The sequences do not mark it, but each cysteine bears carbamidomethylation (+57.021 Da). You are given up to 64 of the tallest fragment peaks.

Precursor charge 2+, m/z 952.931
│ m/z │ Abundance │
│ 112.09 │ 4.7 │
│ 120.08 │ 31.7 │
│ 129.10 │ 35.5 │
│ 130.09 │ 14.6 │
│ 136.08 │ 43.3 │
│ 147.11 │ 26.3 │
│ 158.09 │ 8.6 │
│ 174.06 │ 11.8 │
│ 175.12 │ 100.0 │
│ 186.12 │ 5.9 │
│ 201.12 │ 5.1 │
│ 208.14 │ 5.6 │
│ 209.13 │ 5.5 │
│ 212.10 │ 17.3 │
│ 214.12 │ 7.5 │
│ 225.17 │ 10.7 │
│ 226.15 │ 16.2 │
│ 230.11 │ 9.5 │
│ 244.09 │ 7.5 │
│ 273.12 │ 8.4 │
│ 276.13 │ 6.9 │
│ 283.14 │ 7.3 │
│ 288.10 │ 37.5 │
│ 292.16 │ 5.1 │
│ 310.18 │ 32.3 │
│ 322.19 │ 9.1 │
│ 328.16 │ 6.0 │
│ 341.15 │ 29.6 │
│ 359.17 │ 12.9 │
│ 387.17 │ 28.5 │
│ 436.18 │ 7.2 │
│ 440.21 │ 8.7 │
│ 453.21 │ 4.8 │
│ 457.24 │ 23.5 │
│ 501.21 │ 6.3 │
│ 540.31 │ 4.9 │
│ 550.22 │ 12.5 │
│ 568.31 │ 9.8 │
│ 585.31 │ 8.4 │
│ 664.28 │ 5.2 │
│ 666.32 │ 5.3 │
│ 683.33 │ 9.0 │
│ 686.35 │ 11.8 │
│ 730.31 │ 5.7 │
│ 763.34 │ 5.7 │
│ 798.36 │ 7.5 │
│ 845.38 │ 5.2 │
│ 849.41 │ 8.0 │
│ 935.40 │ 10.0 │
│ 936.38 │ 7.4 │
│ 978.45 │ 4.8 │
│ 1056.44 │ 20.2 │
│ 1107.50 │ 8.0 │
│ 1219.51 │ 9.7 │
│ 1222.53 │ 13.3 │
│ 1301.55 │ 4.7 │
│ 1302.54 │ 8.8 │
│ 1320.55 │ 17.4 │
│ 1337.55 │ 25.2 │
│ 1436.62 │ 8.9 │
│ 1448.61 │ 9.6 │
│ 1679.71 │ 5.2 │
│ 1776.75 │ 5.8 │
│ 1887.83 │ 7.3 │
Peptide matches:
  KPNEVN(deam)DEEYTQFYK (0.99)
Chemical formula: C85H121N19O31
Calculated mass: 1903.8476 Da
Bonds covered: 13 of 14
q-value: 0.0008
Neutral mass: 1903.847 Da
Fragment matches: 120.08 = immonium F | 129.10 = y1-18 | 130.09 = y1-17 | 136.08 = immonium Y | 147.11 = y1 | 208.14 = b2-18 | 209.13 = b2-17 | 212.10 = int(PN) | 226.15 = b2 | 230.11 = int(TQ) | 244.09 = int(NE) | 276.13 = int(QF) | 292.16 = y2-18 | 310.18 = y2 | 322.19 = b3-18 | 341.15 = int(PNE) | 440.21 = y3-17 | 457.24 = y3 | 540.31 = a5 | 568.31 = b5 | 585.31 = y4 | 683.33 = b6 | 686.35 = y5 | 798.36 = b7 | 849.41 = y6 | 978.45 = y7 | 1056.44 = b9 | 1107.50 = y8 | 1219.51 = b10 | 1222.53 = y9 | 1302.54 = b11-18 | 1320.55 = b11 | 1337.55 = y10 | 1436.62 = y11 | 1448.61 = b12 | 1679.71 = y13 | 1776.75 = y14

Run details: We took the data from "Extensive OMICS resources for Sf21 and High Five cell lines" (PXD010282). Organisms in this study: Spodoptera frugiperda and Trichoplusia ni. Sample details: strain: Sf21; material: cells; extract: tryptic peptides, high pH reversed-phase prefractionated; method: MaxQuant Andromeda peak list, HCD FTMS. Digestion was done with trypsin. Processing: isotope clusters collapsed and converted to charge 1; other peaks left as measured.